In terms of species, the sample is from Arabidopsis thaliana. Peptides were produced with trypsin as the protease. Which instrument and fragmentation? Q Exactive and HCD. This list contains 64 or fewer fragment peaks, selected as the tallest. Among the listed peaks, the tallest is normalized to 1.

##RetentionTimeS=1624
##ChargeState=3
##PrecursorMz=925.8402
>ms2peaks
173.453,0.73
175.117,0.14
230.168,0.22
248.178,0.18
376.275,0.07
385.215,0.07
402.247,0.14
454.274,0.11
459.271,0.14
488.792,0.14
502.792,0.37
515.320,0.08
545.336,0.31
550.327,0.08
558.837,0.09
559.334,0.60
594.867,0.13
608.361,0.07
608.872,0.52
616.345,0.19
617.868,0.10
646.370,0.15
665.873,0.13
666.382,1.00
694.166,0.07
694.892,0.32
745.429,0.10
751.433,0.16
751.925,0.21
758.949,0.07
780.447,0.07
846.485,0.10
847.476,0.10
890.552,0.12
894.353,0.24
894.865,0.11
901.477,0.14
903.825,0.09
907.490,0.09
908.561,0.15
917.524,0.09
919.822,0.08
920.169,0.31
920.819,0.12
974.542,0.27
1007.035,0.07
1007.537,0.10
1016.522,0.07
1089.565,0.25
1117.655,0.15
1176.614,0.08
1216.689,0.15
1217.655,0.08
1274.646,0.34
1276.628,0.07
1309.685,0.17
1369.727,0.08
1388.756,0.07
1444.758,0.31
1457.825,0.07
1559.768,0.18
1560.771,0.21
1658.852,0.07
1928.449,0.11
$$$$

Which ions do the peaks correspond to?
y1 +R 175.117; y3 +NL 402.247; y5 +ML 646.370; y6 +V 745.429; y7 +T 846.485; y8 +Q 974.542; y9 +D 1089.565; y11 +GQ 1274.646; y13 +GI 1444.758; y14 +N(deam) 1559.768; y15 +V 1658.852; b4 2+ 459.271; b5 2+ +S 502.792; b6 +L 1117.655; b6 2+ 559.334; b7 2+ +V 608.872; b8 2+ +N(deam) 666.382; b9 +G 1388.756; b9 2+ 694.892; b10 2+ +I 751.433; b13 2+ +GQD 901.477; y3-NH3 385.215; y12-H2O 1369.727; b6-H2O 2+ 550.327; b15-H2O 2+ 1007.035; b15-NH3 2+ 1007.537; precursor-H2O 3+ 919.822; precursor-NH3 3+ 920.169; cleaved tag 230.168; y14 isotope 1560.771

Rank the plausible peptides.
(tmt)-SK(tmt)ENSLVN(deam)GIGQDQTVMLNLR (0.99)

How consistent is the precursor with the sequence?
Compared with the calculated m/z (925.8407), the error amounts to -0.5 ppm.

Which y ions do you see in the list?
y1, y3, y5, y6, y7, y8, y9, y11, y13, y14 and y15.

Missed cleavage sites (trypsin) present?
The count is 1, after K2.

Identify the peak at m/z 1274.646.
The peak at m/z 1274.646 comes from y11, that is, the last 11 residues (GQDQTVMLNLR), charge 1+.